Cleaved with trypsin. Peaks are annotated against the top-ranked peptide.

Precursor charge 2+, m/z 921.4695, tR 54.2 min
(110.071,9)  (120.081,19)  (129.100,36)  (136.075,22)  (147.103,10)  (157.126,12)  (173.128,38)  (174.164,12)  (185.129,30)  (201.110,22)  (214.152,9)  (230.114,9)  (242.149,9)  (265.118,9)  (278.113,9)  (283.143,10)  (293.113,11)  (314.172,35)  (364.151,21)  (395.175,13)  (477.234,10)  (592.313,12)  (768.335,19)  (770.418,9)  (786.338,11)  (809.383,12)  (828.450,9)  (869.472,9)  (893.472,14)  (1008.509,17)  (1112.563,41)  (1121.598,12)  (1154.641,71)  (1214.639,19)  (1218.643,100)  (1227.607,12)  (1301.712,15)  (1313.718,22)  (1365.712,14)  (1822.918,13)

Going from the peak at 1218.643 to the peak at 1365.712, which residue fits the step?
It works out to 147.069, which fits phenylalanine (F) (residue mass 147.068).

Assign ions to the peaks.
592.313: y5
893.472: y8 +STI
1008.509: y9 +D
1121.598: y10 +L
1218.643: y11 +P
1365.712: y12 +F
185.129: b2 +IA
314.172: b3 +E
477.234: b4 +Y
1154.641: y11-CH4SO
1301.712: y12-CH4SO
364.151: int AEY
120.081: immonium F
136.075: immonium Y

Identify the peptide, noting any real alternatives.
IAEYFPLDSTIQGM(ox)LK
Assignment confidence: almost certain
Other contenders: none found

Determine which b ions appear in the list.
b2, b3 and b4.